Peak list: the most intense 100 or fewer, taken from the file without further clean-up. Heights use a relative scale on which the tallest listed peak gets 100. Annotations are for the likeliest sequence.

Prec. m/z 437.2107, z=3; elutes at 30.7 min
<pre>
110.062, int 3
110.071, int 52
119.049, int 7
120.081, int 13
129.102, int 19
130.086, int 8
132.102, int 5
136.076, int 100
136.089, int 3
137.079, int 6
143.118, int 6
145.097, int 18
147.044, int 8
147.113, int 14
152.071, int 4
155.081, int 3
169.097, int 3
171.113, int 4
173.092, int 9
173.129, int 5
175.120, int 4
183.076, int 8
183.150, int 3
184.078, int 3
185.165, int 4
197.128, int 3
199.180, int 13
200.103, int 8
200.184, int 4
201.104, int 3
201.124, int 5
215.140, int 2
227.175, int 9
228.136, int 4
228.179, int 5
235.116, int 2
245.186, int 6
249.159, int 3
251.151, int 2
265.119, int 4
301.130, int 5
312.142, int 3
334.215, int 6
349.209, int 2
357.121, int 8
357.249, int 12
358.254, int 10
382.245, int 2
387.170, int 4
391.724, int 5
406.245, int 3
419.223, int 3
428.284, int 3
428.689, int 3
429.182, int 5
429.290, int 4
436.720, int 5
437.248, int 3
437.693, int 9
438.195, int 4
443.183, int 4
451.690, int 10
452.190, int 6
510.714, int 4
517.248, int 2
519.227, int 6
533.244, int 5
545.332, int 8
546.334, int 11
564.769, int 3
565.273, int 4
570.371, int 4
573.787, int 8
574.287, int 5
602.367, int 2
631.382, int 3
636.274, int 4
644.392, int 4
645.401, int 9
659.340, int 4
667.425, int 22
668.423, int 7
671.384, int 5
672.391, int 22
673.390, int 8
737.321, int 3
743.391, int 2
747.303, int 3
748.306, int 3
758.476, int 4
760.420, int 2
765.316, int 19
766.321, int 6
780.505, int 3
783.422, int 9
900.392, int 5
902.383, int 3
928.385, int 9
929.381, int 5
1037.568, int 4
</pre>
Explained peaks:
Y immonium 136.08
H immonium 110.07
b6 765.32
b7 928.39
y2-H2O 227.18
y9^2 573.79
Y immonium isotope 137.08
b6 isotope 766.32
y2 245.19
y9^2 isotope 574.29
y1 132.10
b7 isotope 929.38
y9-NH3^2 565.27
y5 659.34
a2 265.12
a6 737.32
y9-H2O^2 564.77
b6-H2O 747.30
y3 382.25
Rank 1: YERDSNYHLL
Match confidence: 0.80
Observed mass: 1308.610 Da

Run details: Organisms in this study: Homo sapiens and Mus musculus. Sample details: strain: C57BL/6; material: cerebellum; genotype: Sacs knockout; extract: whole tissue lysate (8 M urea); method: Orbitrap Exploris 480. Proteins were subjected to digestion with trypsin. Spectra were acquired by HCD fragmentation.